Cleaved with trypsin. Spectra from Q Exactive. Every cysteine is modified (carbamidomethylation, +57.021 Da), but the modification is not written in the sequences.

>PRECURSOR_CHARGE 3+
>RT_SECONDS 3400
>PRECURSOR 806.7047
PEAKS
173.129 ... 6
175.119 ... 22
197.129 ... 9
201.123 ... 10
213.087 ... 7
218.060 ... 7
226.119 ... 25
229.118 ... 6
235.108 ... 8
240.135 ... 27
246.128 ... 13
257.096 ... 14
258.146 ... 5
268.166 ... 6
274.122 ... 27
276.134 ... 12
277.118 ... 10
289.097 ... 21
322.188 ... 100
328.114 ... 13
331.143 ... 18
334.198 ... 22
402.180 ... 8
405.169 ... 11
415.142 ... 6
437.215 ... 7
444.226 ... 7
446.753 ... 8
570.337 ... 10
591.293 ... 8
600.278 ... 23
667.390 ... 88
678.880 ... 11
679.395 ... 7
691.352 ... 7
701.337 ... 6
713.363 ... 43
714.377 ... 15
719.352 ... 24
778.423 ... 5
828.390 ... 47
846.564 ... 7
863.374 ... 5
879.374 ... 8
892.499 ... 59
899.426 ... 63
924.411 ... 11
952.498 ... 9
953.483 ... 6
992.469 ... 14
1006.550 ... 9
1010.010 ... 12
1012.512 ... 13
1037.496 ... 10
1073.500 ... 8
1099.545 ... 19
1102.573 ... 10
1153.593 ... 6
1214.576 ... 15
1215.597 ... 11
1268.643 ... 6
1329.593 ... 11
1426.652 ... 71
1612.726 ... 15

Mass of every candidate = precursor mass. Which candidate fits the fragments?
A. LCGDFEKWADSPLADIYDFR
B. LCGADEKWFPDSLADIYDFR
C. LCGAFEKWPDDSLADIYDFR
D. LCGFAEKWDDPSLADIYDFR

Choice C (LCGAFEKWPDDSLADIYDFR). Tally of matched b and y ions: 10 for A, 13 for B, 17 for C and 14 for D.

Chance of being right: 99%
Annotated peaks:
173.129 internal SL-CO
175.119 y1
201.123 internal SL
213.087 internal PD
218.060 internal CG
229.118 internal DI
240.135 internal EK-H2O
246.128 a2
258.146 internal EK
274.122 b2
276.134 internal GAF
277.118 internal FE
289.097 internal CGA
322.188 y2
328.114 internal PDD
331.143 b3
402.180 b4
437.215 y3
444.226 internal EKW
591.293 internal FEKW
600.278 y4
713.363 y5
828.390 y6
899.426 y7
992.469 b8
1012.512 y8
1099.545 y9
1214.576 y10
1329.593 y11
1426.652 y12
1612.726 y13